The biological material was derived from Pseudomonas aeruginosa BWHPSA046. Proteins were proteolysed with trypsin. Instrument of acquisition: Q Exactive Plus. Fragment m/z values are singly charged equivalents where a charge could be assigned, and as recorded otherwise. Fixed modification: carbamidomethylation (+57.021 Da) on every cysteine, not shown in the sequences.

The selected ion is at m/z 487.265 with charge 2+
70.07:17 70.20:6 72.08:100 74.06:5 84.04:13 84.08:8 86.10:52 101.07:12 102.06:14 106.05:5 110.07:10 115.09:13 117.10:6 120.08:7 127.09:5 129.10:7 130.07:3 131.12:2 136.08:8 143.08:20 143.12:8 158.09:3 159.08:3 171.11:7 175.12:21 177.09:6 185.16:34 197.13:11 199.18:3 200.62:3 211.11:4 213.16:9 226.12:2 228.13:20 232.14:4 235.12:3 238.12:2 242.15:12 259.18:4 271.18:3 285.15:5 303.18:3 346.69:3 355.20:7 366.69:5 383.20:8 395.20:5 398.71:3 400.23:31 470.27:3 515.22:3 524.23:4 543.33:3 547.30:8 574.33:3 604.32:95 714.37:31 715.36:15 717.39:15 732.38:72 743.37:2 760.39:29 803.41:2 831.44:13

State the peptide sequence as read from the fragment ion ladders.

Precursor at m/z 487.265 and 2+, hence neutral mass 972.515 Da.

Start at 19.018 (water plus a proton) and follow the y series from the C-terminus:
y1 175.12: +156.10 = R
y2 303.18: +128.06 = Q
y3 400.23: +97.05 = P
y4 547.30: +147.07 = F
y5 604.32: +57.02 = G
y6 732.38: +128.06 = Q
y7 831.44: +99.06 = V
Intact peptide (MH+) less the final y ion: 142.08 = tentatively A + A

b series, N-terminal residue first, counted from a proton (1.007):
b2 143.08: +142.07 = tentatively A + A
b3 242.15: +99.07 = V

Together the steps give <gap 142.07>VQGFPQR, with each open stretch written as its mass.

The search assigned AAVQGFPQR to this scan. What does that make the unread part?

142.07: AA, 142.074 by calculation
The peptide's calculated mass is 972.514 Da.

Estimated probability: 99%
Fragment matches: [(72.08, "Imm-V"), (604.32, "y5"), (732.38, "y6"), (400.23, "y3"), (175.12, "y1"), (228.13, "int. VQ"), (143.08, "b2"), (70.07, "Imm-P"), (715.36, "y6-NH3"), (84.04, "Imm-Q-NH3"), (115.09, "a2"), (831.44, "y7"), (101.07, "Imm-Q"), (242.15, "b3"), (383.20, "y3-NH3"), (143.12, "int. AV-CO"), (547.30, "y4"), (171.11, "int. AV"), (120.08, "Imm-F"), (366.69, "y6++"), (285.15, "int. VQG"), (303.18, "y2"), (158.09, "y1-NH3"), (226.12, "int. PQ")]